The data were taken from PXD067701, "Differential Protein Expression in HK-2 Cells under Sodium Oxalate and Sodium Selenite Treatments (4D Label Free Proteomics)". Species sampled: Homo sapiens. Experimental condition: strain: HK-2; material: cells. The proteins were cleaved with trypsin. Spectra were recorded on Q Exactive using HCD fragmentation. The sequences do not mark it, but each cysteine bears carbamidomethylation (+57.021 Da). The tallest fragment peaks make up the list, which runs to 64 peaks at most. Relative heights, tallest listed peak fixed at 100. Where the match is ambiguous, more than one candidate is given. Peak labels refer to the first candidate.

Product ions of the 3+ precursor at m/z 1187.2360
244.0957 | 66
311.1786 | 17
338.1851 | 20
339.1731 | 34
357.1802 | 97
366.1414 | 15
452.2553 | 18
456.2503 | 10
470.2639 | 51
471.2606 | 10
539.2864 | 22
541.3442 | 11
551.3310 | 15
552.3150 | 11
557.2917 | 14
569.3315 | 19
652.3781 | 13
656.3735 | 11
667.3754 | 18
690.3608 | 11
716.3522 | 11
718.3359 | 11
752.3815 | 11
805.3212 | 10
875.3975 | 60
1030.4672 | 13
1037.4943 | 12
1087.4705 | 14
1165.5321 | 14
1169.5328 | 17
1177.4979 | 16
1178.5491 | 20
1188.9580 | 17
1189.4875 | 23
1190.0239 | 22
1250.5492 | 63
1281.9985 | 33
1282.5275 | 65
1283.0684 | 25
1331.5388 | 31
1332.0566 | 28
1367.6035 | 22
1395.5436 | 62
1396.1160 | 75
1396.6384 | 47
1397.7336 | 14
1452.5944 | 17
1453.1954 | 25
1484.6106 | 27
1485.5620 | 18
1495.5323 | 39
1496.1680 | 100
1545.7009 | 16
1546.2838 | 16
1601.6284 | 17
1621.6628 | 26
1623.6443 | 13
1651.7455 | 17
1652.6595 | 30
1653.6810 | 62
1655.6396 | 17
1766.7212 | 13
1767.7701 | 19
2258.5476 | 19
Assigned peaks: 338.1851: y2; 875.3975: y7; 1250.5492: y10; 1484.6106: y12; 1621.6628: y13; 1087.4705: y17(2+); 1189.4875: y19(2+); 1282.5275: y21(2+); 1332.0566: y22(2+); 1367.6035: y23(2+); 1396.1160: y24(2+); 1496.1680: y26(2+); 1545.7009: y27(2+); 244.0957: b2; 357.1802: b3; 470.2639: b4; 569.3315: b5; 656.3735: b6; 339.1731: b3-H2O; 452.2553: b4-H2O; 551.3310: b5-H2O; 552.3150: b5-NH3
Best match: ENILVSLGAVGEGFHN[Deamidated]YHHSFPYDYSASEYR
Certainty: 80%